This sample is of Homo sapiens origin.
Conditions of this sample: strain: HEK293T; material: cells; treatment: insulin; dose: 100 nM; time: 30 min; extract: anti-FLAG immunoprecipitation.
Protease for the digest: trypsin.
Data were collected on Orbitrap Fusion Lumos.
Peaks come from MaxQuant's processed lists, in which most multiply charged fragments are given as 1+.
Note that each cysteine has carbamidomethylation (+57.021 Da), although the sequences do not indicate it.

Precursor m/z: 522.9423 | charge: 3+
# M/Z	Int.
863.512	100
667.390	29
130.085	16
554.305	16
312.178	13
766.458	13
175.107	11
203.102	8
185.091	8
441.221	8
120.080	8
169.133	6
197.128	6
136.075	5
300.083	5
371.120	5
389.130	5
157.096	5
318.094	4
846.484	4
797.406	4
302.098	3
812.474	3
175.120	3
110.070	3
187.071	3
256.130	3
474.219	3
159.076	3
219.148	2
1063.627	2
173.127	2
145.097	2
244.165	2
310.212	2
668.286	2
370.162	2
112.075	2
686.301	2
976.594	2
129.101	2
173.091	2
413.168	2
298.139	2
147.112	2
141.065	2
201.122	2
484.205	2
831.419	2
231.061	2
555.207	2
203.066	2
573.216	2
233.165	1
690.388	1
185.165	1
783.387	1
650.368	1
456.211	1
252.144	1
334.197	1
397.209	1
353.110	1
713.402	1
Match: TTADDSLPVLLEHR 99%
Mods: none; Calculated monoisotopic mass: 1565.8049 Da; From protein: Arachidonate 12-lipoxygenase, 12R-type (ALOX12B, O75342); Organism: Homo sapiens; Observed mass: 1565.805 Da; Order not shown by the fragments: A3-D5
Fragment assignments:
ion	m/z
imm(H)	110.070
int(TA-28)	145.097
int(AD-28)	159.076
int(PV-28)	169.133
int(TA)	173.091
int(SL-28)	173.127
a2	175.107
y1	175.120
b2-18	185.091
int(AD)	187.071
int(PV)	197.128
int(SL)	201.122
int(DS)	203.066
b2	203.102
int(DD)	231.061
b3-18	256.130
int(DDS-18)	300.083
int(ADD)	302.098
int(LPV)	310.212
y2	312.178
int(DDS)	318.094
y5(2+)	334.197
int(ADDS)	389.130
y3	441.221
y4	554.305
b6-18	573.216
y5-17	650.368
y5	667.390
b7-18	686.301
y6	766.458
y7-17	846.484
y7	863.512
y8	976.594
y9	1063.627